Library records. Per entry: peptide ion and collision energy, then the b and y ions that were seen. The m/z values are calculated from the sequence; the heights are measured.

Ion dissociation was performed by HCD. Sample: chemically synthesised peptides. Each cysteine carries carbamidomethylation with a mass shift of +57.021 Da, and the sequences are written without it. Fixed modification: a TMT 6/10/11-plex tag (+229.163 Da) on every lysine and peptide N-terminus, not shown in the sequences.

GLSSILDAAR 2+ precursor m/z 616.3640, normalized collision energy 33
BEGIN PEAKS
1. 175.119|330 "y1+"
2. 246.156|20 "y2+"
3. 287.192|90 "b1+"
4. 317.193|1000 "y3+"
5. 400.276|100 "b2+"
6. 432.220|40 "y4+"
7. 487.308|60 "b3+"
8. 545.304|30 "y5+"
9. 574.340|130 "b4+"
10. 658.388|20 "y6+"
11. 687.424|220 "b5+"
12. 745.420|40 "y7+"
13. 800.508|90 "b6+"
14. 832.452|100 "y8+"
15. 915.535|580 "b7+"
16. 945.536|30 "y9+"
17. 986.572|100 "b8+"
18. 1057.609|100 "b9+"
END PEAKS

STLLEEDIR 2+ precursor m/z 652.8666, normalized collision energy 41
BEGIN PEAKS
1. 175.119|250 "y1+"
2. 288.203|1000 "y2+"
3. 317.202|80 "b1+"
4. 403.230|30 "y3+"
5. 418.250|130 "b2+"
6. 531.334|220 "b3+"
7. 532.273|30 "y4+"
8. 644.418|150 "b4+"
9. 661.315|10 "y5+"
10. 773.461|120 "b5+"
11. 774.399|20 "y6+"
12. 887.483|20 "y7+"
13. 902.503|50 "b6+"
14. 988.531|30 "y8+"
15. 1017.530|200 "b7+"
END PEAKS

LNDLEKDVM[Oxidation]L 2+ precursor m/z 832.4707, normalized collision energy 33
BEGIN PEAKS
1. 279.137|20 "y2+"
2. 343.254|140 "b1+"
3. 457.297|60 "b2+"
4. 572.324|380 "b3+"
5. 586.358|110 "b6++"
6. 643.871|1000 "b7++"
7. 685.408|60 "b4+"
8. 693.406|450 "b8++"
9. 766.923|230 "b9++"
10. 814.451|120 "b5+"
11. 850.491|50 "y5+"
12. 979.533|20 "y6+"
13. 1092.617|90 "y7+"
14. 1286.736|20 "b7+"
15. 1321.687|40 "y9+"
16. 1385.804|10 "b8+"
END PEAKS

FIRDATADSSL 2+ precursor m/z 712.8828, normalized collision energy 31
BEGIN PEAKS
1. 132.102|20 "y1+"
2. 219.134|70 "y2+"
3. 306.166|10 "y3+"
4. 377.239|20 "b1+"
5. 416.748|10 "b5++"
6. 467.271|30 "b6++"
7. 490.323|10 "b2+"
8. 502.790|30 "b7++"
9. 560.303|1000 "b8++"
10. 603.819|150 "b9++"
11. 646.424|10 "b3+"
12. 647.335|210 "b10++"
13. 664.315|20 "y7+"
14. 761.451|50 "b4+"
15. 1004.573|20 "b7+"
16. 1048.527|20 "y10+"
17. 1119.600|40 "b8+"
18. 1206.632|20 "b9+"
END PEAKS

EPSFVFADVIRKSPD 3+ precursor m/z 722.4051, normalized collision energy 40
BEGIN PEAKS
1. 231.098|170 "y2+"
2. 318.130|40 "y3+"
3. 359.213|1000 "b1+"
4. 416.248|30 "y5++"
5. 456.266|30 "b2+"
6. 472.790|30 "y6++"
7. 522.324|760 "y7++"
8. 543.298|150 "b3+"
9. 579.838|30 "y8++"
10. 615.356|30 "y9++"
11. 675.387|150 "y4+"
12. 688.890|60 "y10++"
13. 690.366|390 "b4+"
14. 738.425|50 "y11++"
15. 745.914|60 "b11++"
16. 789.434|380 "b5+"
17. 811.959|50 "y12++"
18. 831.489|40 "y5+"
19. 855.475|70 "y13++"
20. 904.001|450 "y14++"
21. 936.503|60 "b6+"
22. 944.573|30 "y6+"
23. 1007.540|30 "b7+"
24. 1043.641|70 "y7+"
25. 1122.567|190 "b8+"
26. 1158.668|30 "y8+"
27. 1221.635|40 "b9+"
28. 1229.705|70 "y9+"
29. 1334.719|20 "b10+"
30. 1376.774|90 "y10+"
31. 1475.842|40 "y11+"
END PEAKS

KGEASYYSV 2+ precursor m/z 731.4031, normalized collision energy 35
BEGIN PEAKS
1. 118.086|50 "y1+"
2. 205.118|240 "y2+"
3. 368.182|30 "y3+"
4. 422.768|190 "b4++"
5. 466.284|940 "b5++"
6. 547.816|1000 "b6++"
7. 587.428|60 "b1+"
8. 629.348|480 "b7++"
9. 644.450|20 "b2+"
10. 672.864|230 "b8++"
11. 773.492|70 "b3+"
12. 844.529|50 "b4+"
13. 931.561|130 "b5+"
14. 1094.625|100 "b6+"
15. 1257.688|20 "b7+"
END PEAKS

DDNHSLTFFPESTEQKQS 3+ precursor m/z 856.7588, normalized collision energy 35
BEGIN PEAKS
1. 345.197|52 "b1+"
2. 356.167|500 "b4++"
3. 399.683|1000 "b5++"
4. 456.225|259 "b6++"
5. 460.224|207 "b2+"
6. 506.749|362 "b7++"
7. 574.267|276 "b3+"
8. 580.283|138 "b8++"
9. 591.366|172 "y3+"
10. 631.825|69 "y9++"
11. 653.817|52 "b9++"
12. 711.326|155 "b4+"
13. 719.425|121 "y4+"
14. 798.358|86 "b5+"
15. 848.468|69 "y5+"
16. 911.442|52 "b6+"
17. 949.515|69 "y6+"
18. 1012.490|34 "b7+"
19. 1036.547|138 "y7+"
20. 1159.558|34 "b8+"
21. 1165.590|52 "y8+"
22. 1262.643|310 "y9+"
23. 1306.627|34 "b9+"
24. 1409.711|52 "y10+"
END PEAKS